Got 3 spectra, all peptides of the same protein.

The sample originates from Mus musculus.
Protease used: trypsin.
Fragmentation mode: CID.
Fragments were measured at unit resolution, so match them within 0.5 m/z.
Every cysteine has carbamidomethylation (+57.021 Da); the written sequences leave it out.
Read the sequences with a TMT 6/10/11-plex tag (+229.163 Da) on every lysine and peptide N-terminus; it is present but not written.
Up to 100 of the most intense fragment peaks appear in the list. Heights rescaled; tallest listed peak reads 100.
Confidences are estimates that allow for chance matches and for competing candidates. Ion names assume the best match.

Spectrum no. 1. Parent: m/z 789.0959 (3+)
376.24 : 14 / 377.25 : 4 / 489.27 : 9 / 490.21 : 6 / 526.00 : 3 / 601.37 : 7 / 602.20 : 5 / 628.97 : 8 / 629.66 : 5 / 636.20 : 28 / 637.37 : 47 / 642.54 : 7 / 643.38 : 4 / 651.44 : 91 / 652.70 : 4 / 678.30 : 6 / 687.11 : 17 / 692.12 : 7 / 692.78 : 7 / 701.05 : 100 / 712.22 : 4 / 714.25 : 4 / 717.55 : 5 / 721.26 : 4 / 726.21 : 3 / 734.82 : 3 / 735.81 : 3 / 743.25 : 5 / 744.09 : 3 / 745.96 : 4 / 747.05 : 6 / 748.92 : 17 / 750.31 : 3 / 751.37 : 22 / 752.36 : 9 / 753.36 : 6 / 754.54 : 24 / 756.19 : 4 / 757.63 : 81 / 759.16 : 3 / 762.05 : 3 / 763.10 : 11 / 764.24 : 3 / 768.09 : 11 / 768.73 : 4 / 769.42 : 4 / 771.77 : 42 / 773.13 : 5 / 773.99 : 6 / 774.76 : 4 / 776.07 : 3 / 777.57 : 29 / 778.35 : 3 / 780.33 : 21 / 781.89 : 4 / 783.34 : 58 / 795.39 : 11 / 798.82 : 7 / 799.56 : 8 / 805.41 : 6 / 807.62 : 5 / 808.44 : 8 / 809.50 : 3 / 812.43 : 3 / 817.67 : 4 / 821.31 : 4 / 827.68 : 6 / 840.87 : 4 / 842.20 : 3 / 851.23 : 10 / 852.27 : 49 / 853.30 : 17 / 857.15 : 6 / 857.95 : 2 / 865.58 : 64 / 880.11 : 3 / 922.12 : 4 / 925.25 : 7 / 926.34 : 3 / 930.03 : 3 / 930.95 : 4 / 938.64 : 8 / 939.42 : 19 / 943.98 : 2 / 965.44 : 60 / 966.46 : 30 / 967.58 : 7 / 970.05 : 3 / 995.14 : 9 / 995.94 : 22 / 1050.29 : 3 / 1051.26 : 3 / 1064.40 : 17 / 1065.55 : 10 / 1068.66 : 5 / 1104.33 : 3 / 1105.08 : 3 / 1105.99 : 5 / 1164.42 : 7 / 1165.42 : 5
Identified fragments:
m/z 489.27: y2
m/z 636.20: y3
m/z 751.37: y4
m/z 852.27: y5
m/z 965.44: y6
m/z 1064.40: y7
m/z 995.14: y15²⁺
m/z 721.26: b4
m/z 1050.29: b7
m/z 1164.42: b8
m/z 651.44: b9²⁺
m/z 701.05: b10²⁺
m/z 757.63: b11²⁺
m/z 865.58: b13²⁺
m/z 939.42: b14²⁺
m/z 995.94: b15²⁺
m/z 780.33: a5
m/z 376.24: y1 or y4²⁺
m/z 783.34: precursor-H2O³⁺
m/z 752.36: y4 M+1
m/z 853.30: y5 M+1
m/z 966.46: y6 M+1
m/z 1065.55: y7 M+1
m/z 1165.42: b8 M+1
ID: FICASNQNHVLTDFIK
Certainty: confident

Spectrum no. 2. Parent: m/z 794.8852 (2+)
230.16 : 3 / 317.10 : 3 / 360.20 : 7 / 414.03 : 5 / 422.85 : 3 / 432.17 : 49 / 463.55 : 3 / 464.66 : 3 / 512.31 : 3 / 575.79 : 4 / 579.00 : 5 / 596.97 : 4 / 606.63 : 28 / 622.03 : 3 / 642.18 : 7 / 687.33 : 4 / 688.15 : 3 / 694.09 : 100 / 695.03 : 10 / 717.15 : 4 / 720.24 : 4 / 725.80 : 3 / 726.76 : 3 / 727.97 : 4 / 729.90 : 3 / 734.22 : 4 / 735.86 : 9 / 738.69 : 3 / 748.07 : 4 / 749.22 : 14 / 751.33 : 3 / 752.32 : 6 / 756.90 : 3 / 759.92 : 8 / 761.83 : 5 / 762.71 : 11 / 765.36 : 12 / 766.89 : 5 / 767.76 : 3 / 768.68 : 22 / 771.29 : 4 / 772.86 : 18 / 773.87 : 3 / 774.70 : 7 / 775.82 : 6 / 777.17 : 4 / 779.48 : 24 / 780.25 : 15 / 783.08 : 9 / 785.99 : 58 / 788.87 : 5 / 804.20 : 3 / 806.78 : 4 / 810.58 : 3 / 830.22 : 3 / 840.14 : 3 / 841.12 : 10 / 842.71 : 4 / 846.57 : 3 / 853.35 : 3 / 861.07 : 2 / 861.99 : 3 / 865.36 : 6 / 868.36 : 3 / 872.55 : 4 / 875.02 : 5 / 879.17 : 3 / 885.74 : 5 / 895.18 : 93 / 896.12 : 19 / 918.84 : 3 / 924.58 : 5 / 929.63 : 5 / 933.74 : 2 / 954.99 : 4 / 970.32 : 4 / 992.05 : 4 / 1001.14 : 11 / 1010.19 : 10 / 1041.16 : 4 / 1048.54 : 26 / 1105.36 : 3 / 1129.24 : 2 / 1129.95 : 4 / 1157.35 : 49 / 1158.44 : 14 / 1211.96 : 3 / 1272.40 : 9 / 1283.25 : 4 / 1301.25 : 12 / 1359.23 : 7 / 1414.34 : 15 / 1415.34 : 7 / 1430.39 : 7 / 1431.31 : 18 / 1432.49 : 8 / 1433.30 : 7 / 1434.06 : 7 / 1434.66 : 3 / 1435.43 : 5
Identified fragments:
m/z 748.07: y6
m/z 895.18: y7
m/z 1010.19: y8
m/z 1157.35: y9
m/z 1272.40: y10
m/z 317.10: b1
m/z 432.17: b2
m/z 694.09: b4
m/z 841.12: b5
m/z 1001.14: b6
m/z 1129.24: b7
m/z 1301.25: b9
m/z 1414.34: b10
m/z 414.03: b2-H2O
m/z 1283.25: b9-H2O
m/z 785.99: precursor-H2O²⁺
m/z 695.03: b4 M+1
m/z 896.12: y7 M+1
m/z 1158.44: y9 M+1
m/z 1415.34: b10 M+1
ID: SDFDFCQTAIR
Certainty: confident

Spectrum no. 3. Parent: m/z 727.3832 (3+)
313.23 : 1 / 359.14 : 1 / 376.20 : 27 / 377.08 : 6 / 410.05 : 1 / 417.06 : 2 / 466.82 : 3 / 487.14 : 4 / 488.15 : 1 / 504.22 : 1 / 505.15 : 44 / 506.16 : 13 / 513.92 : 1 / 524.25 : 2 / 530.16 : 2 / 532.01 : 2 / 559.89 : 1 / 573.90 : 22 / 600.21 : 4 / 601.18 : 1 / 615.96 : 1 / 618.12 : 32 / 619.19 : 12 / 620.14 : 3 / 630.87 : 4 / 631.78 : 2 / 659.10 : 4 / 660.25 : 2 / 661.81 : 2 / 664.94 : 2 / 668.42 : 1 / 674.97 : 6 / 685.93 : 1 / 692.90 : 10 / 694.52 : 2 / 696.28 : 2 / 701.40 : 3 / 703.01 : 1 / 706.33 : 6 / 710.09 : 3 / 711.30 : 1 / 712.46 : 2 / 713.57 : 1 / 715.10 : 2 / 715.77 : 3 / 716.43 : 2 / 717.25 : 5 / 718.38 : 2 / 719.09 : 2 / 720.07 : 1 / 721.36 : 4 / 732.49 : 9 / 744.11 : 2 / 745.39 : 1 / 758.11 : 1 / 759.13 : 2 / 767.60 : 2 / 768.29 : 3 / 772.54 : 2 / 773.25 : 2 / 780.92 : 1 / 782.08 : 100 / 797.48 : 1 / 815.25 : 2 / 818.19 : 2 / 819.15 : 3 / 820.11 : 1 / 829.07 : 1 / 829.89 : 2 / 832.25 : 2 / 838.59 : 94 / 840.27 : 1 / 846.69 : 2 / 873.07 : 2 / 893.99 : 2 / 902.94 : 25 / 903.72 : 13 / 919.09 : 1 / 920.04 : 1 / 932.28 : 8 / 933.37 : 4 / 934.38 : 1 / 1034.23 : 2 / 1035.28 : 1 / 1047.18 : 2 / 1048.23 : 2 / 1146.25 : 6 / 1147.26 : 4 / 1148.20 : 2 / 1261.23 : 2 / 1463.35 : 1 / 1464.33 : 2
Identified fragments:
m/z 376.20: y1
m/z 505.15: y2
m/z 618.12: y3
m/z 717.25: y4
m/z 832.25: y5
m/z 1034.23: y7
m/z 819.15: b5
m/z 932.28: b6
m/z 1047.18: b7
m/z 524.25: b7²⁺
m/z 1146.25: b8
m/z 573.90: b8²⁺
m/z 732.49: b11²⁺
m/z 782.08: b12²⁺
m/z 838.59: b13²⁺
m/z 902.94: b14²⁺
m/z 487.14: y2-H2O
m/z 600.21: y3-H2O
m/z 532.01: a3
m/z 721.36: precursor-H2O³⁺
m/z 377.08: y1 M+1
m/z 488.15: y2-H2O M+1
m/z 506.16: y2 M+1
m/z 601.18: y3-H2O M+1
m/z 619.19: y3 M+1
m/z 718.38: y4 M+1
m/z 820.11: b5 M+1
m/z 933.37: b6 M+1
m/z 1035.28: y7 M+1
m/z 1147.26: b8 M+1
ID: LGCCVIDVDSDVLEK
Certainty: confident

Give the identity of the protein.
Threonine synthase-like 1 (Thnsl1, Q8BH55).

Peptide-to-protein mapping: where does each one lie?
LGCCVIDVDSDVLEK (79-93), SDFDFCQTAIR (435-445), FICASNQNHVLTDFIK (530-545).

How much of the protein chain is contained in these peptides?
Residues covered: 42; residues in the protein: 747; coverage: 6%.